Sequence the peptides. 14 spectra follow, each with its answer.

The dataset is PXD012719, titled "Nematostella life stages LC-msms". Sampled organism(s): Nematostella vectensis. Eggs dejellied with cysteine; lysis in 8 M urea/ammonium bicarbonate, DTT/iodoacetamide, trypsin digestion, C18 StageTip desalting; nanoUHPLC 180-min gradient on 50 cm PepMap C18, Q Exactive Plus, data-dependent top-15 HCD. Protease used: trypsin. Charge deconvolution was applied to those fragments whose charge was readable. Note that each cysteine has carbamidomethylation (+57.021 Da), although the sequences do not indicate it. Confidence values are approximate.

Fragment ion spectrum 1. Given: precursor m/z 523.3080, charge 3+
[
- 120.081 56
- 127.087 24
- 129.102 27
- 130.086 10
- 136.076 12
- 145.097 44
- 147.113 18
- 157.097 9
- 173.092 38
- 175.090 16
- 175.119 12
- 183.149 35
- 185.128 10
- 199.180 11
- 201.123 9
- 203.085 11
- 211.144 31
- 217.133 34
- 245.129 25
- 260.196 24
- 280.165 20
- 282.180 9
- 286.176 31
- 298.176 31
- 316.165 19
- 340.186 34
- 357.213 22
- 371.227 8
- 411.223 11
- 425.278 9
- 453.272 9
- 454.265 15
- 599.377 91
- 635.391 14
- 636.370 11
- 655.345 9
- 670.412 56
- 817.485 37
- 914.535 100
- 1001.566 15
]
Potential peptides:
- TALAPLSPFAPLEIK	almost certain
Formula: C75H122N16O20; Error: +0.0 ppm; Cleavages seen: 11 of 14; Taxon: Nematostella vectensis; Residues the ladder does not order: T1-A2, P11-E13
Fragment annotation: immonium F (120.08), y1-H2O (129.10), y1-NH3 (130.09), a2 (145.10), y1 (147.11), b2 (173.09), int(PL-CO) (183.15), int(AL) (185.13), int(LS) (201.12), int(PL) (211.14), int(PF-CO) (217.13), int(PF) (245.13), y2 (260.20), int(PLS-H2O) (280.17), int(LAP) (282.18), b3 (286.18), int(PLS) (298.18), int(PFA) (316.17), int(PLE) (340.19), b4 (357.21), y3-H2O (371.23), int(APLE) (411.22), int(PLEI) (453.27), b5 (454.27), y5 (599.38), b7-H2O (636.37), int(PFAPLE) (655.35), y6 (670.41), y7 (817.49), y8 (914.54), y9 (1001.57)

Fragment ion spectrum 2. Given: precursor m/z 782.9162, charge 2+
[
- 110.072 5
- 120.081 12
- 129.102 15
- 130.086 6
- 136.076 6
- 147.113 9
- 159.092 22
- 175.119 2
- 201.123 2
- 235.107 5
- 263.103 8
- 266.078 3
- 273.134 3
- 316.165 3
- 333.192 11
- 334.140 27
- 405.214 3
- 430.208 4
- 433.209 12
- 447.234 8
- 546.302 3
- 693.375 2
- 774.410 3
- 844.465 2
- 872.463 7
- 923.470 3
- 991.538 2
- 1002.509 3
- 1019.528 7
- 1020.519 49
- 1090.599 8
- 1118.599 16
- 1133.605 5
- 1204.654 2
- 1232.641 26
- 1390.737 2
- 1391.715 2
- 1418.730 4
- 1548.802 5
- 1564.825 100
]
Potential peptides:
- (-17.03)-QAGSIRYIFVNWK	highly likely
Formula: C75H109N19O18; Error: -1.2 ppm; Cleavages seen: 5 of 12; Taxon: Nematostella vectensis; Residues the ladder does not order: Q1-I8
Fragment annotation: immonium F (120.08), y1-H2O (129.10), y1-NH3 (130.09), immonium Y (136.08), y1 (147.11), immonium W (159.09), y2-NH3 (316.17), y2 (333.19), y3-NH3 (430.21), y3 (447.23), y4 (546.30), y5 (693.38), precursor-NH3^2+ (774.41), a8 (844.47), b8 (872.46), a9 (991.54), b9-NH3 (1002.51), b9 (1019.53), a10 (1090.60), b10 (1118.60), a11 (1204.65), b11 (1232.64), b12 (1418.73), precursor (1564.83)

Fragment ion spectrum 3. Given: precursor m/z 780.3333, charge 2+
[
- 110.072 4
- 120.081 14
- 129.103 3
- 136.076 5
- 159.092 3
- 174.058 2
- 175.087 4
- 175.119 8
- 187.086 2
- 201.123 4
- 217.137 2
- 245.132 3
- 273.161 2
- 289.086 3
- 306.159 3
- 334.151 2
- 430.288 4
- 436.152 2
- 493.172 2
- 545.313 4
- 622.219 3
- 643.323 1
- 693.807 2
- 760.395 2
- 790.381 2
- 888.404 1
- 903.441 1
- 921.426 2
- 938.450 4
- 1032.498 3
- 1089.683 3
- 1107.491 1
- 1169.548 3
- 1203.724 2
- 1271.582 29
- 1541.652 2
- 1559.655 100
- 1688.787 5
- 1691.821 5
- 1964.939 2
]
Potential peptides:
- (+42.01)-MDFGEMFDDVRR	almost certain
Formula: C66H98N18O22S2; Error: -1.5 ppm; Cleavages seen: 8 of 11; Taxon: Nematostella vectensis; Residues the ladder does not order: M6-D8, V10-R11
Fragment annotation: immonium F (120.08), b1 (174.06), y1 (175.12), b2 (289.09), y3 (430.29), b3 (436.15), b4 (493.17), y4 (545.31), b5 (622.22), y5-NH3 (643.32), y11^2+ (693.81), y6-NH3 (790.38), y7-NH3 (921.43), y7 (938.45), y9-NH3 (1107.49), y10 (1271.58), precursor (1559.66)

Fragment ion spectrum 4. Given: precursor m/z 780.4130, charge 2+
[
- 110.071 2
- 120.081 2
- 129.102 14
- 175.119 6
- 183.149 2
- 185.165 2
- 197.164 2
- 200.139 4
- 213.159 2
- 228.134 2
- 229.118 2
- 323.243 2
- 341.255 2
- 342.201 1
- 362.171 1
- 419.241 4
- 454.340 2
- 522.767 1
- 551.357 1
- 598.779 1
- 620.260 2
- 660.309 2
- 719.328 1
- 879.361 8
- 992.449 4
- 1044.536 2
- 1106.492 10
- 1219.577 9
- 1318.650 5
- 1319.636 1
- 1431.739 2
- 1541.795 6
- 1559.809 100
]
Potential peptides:
- KLVLNICVGESGDR	almost certain
Formula: C65H114N20O22S; Error: -1.5 ppm; Cleavages seen: 9 of 13; Taxon: Nematostella vectensis; Residues the ladder does not order: G9-D13
Fragment annotation: y1 (175.12), b3-H2O (323.24), b3 (341.26), b4 (454.34), b5-NH3 (551.36), y6 (620.26), y7 (719.33), y8 (879.36), y9 (992.45), y10 (1106.49), y11 (1219.58), y12 (1318.65), y13 (1431.74)

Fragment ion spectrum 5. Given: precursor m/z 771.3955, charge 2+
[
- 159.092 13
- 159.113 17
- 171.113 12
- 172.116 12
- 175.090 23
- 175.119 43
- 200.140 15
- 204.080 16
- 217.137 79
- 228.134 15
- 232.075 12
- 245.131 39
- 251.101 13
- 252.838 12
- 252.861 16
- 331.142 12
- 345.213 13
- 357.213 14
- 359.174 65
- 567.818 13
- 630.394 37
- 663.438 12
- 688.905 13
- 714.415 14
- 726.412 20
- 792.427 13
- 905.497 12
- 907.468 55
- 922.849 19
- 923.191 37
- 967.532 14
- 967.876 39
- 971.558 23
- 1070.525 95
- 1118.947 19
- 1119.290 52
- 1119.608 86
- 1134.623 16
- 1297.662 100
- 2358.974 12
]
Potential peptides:
- MINLYDWLQAFK	highly likely
Formula: C74H108N16O18S; Error: +1.1 ppm; Cleavages seen: 5 of 11; Taxon: Nematostella vectensis; Residues the ladder does not order: M1-I2, W7-K12
Fragment annotation: immonium W (159.09), int(IN-CO) (200.14), a2 (217.14), int(IN) (228.13), b2 (245.13), b3 (359.17), y6 (792.43), y7 (907.47), y8 (1070.53), y10 (1297.66)

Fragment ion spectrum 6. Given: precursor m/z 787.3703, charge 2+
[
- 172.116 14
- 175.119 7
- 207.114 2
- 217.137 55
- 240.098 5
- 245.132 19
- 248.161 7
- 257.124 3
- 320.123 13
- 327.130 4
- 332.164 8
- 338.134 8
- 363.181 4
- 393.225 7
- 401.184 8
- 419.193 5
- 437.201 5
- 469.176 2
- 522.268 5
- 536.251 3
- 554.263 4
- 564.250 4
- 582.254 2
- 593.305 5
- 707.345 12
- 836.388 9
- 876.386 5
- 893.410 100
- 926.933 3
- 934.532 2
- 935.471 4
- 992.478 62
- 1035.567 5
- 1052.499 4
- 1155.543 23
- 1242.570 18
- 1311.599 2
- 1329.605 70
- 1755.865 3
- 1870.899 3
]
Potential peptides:
- MISSYVGENAEFAR	almost certain
Formula: C68H104N18O23S; Error: +1.1 ppm; Cleavages seen: 11 of 13; Residues the ladder does not order: M1-I2, F12-A13
Fragment annotation: y1 (175.12), a2 (217.14), b2 (245.13), int(SSY-H2O) (320.12), b3 (332.16), int(SSY) (338.13), y3 (393.23), b4-H2O (401.18), b4 (419.19), int(SSYV) (437.20), y4 (522.27), a5 (554.26), b5-H2O (564.25), b5 (582.25), y5 (593.31), y6 (707.35), y7 (836.39), y8-NH3 (876.39), y8 (893.41), y9 (992.48), y10 (1155.54), y11 (1242.57), y12-H2O (1311.60), y12 (1329.61)

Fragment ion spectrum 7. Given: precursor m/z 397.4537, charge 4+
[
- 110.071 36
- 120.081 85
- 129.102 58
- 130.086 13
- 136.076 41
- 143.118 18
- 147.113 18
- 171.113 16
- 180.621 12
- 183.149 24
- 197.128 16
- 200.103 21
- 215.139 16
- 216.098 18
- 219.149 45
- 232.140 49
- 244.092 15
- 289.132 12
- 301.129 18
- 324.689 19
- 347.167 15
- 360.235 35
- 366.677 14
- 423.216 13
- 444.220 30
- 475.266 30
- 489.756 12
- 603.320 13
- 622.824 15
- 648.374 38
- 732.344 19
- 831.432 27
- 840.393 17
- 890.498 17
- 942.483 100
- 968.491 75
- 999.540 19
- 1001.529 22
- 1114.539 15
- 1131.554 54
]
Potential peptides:
- VNELYHDLQDGRK	almost certain
Formula: C68H107N21O23; Error: +0.5 ppm; Cleavages seen: 8 of 12; Taxon: Nematostella vectensis; Residues the ladder does not order: V1-E3, D7-L8, G11-R12
Fragment annotation: immonium H (110.07), y1-H2O (129.10), y1-NH3 (130.09), immonium Y (136.08), y1 (147.11), y3^2+ (180.62), y3 (360.24), y4 (475.27), y5 (603.32), y10^2+ (622.82), y7 (831.43), y8 (968.49), y9 (1131.55)

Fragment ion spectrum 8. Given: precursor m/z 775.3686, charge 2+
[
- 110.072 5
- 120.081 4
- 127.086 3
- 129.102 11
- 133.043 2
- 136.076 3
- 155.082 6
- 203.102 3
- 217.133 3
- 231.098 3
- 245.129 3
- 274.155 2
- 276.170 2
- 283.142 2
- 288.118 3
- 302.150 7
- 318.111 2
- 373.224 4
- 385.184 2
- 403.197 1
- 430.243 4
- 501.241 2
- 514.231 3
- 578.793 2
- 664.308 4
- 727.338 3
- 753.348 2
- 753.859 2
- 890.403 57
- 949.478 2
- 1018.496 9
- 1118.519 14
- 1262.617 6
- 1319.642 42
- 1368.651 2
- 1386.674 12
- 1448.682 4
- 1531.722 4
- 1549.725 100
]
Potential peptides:
- TEGPFKPEYYRY	almost certain
Formula: C74H100N16O21; Error: -1.4 ppm; Cleavages seen: 8 of 11; Taxon: Nematostella vectensis; Residues the ladder does not order: P4-F5, P7-E8, Y10-R11
Fragment annotation: immonium F (120.08), int(GP-CO) (127.09), immonium Y (136.08), int(GP) (155.08), a2 (203.10), int(PF-CO) (217.13), b2 (231.10), int(PF) (245.13), int(FK) (276.17), b3 (288.12), int(GPF) (302.15), int(PFK) (373.22), int(GPFK) (430.24), y3 (501.24), b5-H2O (514.23), y4 (664.31), y6 (890.40), y7 (1018.50), y9 (1262.62), y10 (1319.64), b11 (1368.65), y11 (1448.68), precursor (1549.73)

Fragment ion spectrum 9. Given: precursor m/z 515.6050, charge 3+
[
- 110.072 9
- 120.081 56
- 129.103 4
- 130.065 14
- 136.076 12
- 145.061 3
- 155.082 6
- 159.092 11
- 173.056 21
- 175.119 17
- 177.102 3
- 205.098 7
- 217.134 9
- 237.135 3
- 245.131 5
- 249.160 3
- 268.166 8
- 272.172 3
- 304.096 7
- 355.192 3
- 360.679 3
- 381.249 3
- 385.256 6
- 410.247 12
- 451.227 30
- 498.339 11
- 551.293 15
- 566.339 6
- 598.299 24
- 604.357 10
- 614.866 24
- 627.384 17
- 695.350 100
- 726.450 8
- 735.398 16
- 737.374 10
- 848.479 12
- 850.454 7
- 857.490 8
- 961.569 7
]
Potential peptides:
- NTVHVWLPFFER	almost certain
Formula: C75H105N19O17; Error: -0.3 ppm; Cleavages seen: 6 of 11; Taxon: Nematostella vectensis; Residues the ladder does not order: N1-V5, F10-E11
Fragment annotation: immonium H (110.07), immonium F (120.08), immonium W (159.09), y1 (175.12), int(PF-CO) (217.13), int(VH) (237.14), int(PF) (245.13), b6-NH3^2+ (360.68), y3 (451.23), b5 (551.29), y4 (598.30), y5 (695.35), b6 (737.37), b7 (850.45)

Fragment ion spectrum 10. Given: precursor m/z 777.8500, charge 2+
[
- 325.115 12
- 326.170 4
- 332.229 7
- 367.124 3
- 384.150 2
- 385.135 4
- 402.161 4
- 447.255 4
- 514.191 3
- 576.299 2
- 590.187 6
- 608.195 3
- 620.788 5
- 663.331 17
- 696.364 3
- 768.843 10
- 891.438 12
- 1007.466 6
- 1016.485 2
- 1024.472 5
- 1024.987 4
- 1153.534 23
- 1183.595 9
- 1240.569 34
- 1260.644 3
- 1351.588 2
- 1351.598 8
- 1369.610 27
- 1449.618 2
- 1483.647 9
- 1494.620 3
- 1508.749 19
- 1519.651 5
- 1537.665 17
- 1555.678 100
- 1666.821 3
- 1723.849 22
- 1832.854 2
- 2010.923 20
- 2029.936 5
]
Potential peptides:
- ANESFDDISEDGKK	almost certain
Formula: C64H99N17O28; Error: +0.6 ppm; Cleavages seen: 9 of 13; Taxon: Nematostella vectensis; Residues the ladder does not order: F5-D6, D7-I8, G12-K14
Fragment annotation: y3 (332.23), b4-H2O (384.15), b4-NH3 (385.14), b4 (402.16), y4 (447.26), y5 (576.30), y11^2+ (620.79), y6 (663.33), precursor-H2O^2+ (768.84), y8 (891.44), y10 (1153.53), y11 (1240.57), y12-H2O (1351.60), y12 (1369.61), y13 (1483.65)

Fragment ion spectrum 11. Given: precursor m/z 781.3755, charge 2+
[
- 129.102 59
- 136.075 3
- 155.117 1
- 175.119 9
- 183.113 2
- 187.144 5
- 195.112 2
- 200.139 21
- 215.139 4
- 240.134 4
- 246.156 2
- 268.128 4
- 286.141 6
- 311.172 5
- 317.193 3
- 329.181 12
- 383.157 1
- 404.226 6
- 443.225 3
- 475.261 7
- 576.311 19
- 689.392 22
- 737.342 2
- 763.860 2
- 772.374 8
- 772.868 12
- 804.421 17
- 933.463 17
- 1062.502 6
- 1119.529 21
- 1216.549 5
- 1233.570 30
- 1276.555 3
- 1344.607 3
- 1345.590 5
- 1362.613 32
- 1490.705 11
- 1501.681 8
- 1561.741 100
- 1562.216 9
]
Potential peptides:
- AKENGEEDITASAAR	almost certain
Formula: C62H104N20O27; Error: -1.0 ppm; Cleavages seen: 14 of 14; Taxon: Nematostella vectensis; Residues the ladder does not order: none
Fragment annotation: y1 (175.12), b2-NH3 (183.11), int(IT-CO) (187.14), b2 (200.14), int(IT) (215.14), y2 (246.16), b3-H2O (311.17), y3 (317.19), b3 (329.18), y4 (404.23), b4 (443.23), y5 (475.26), y6 (576.31), y7 (689.39), y14-NH3^2+ (737.34), precursor-H2O^2+ (772.37), precursor-NH3^2+ (772.87), y8 (804.42), y9 (933.46), y10 (1062.50), y11 (1119.53), y12-NH3 (1216.55), y12 (1233.57), y13-H2O (1344.61), y13-NH3 (1345.59), y13 (1362.61), y14 (1490.71), precursor (1561.74)

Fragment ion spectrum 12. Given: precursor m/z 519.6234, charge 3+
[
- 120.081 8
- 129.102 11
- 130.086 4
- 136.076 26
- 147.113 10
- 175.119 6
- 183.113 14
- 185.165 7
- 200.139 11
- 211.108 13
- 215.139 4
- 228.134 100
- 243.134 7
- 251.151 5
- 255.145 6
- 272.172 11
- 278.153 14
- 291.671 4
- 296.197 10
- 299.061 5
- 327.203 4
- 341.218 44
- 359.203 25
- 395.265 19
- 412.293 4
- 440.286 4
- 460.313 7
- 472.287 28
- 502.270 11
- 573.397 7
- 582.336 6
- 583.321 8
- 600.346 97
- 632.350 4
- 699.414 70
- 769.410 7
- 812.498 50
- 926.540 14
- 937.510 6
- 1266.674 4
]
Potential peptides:
- YTKLEDAYLSLLK	highly likely
Formula: C73H117N15O22; Error: -0.9 ppm; Cleavages seen: 3 of 12; Taxon: Nematostella vectensis; Residues the ladder does not order: Y1-Y8, S10-L12
Fragment annotation: y1-H2O (129.10), y1-NH3 (130.09), immonium Y (136.08), y1 (147.11), y4 (460.31), y5 (573.40)

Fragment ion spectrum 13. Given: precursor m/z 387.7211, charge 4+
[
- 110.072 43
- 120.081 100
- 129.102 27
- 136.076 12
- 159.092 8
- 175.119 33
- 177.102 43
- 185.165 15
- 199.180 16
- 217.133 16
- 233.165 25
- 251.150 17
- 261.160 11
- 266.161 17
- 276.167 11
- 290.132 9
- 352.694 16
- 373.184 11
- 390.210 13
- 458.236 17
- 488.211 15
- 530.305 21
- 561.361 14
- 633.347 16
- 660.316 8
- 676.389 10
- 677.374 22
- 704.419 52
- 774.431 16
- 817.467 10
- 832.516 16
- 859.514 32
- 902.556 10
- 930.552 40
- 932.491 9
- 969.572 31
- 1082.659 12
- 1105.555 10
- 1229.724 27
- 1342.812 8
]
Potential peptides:
- LLHLRPEALDNTR	almost certain
Formula: C67H114N22O20; Error: -1.7 ppm; Cleavages seen: 5 of 12; Taxon: Nematostella vectensis; Residues the ladder does not order: L1-E7, L9-D10
Fragment annotation: immonium H (110.07), y1 (175.12), a2 (199.18), y2 (276.17), y3-NH3 (373.18), y3 (390.21), y4-NH3 (488.21), b7 (859.51), a8 (902.56), b8 (930.55)

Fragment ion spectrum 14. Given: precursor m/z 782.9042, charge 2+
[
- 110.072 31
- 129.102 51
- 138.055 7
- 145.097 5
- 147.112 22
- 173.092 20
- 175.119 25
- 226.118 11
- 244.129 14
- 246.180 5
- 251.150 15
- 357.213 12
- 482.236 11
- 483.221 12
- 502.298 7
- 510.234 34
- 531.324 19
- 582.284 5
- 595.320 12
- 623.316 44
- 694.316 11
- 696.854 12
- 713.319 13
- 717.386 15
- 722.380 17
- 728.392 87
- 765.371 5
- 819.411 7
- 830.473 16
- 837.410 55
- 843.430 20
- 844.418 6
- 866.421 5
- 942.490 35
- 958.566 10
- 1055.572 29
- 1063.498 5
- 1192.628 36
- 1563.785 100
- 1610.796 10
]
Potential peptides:
- TAAEHLVDPEQQVK	almost certain
Formula: C67H109N19O24; Error: +2.9 ppm; Cleavages seen: 10 of 13; Taxon: Nematostella vectensis; Residues the ladder does not order: T1-A2, P9-E10
Fragment annotation: immonium H (110.07), y1-H2O (129.10), a2 (145.10), y1 (147.11), b2 (173.09), b3-H2O (226.12), b3 (244.13), y2 (246.18), int(HL) (251.15), y3-NH3 (357.21), a5 (482.24), int(PEQQ) (483.22), y4 (502.30), b5 (510.23), int(PEQQV) (582.28), a6 (595.32), b6 (623.32), y12^2+ (696.85), b7 (722.38), y6 (728.39), b8-H2O (819.41), b8 (837.41), y7 (843.43), y8 (942.49), y9 (1055.57), b10 (1063.50), y10 (1192.63)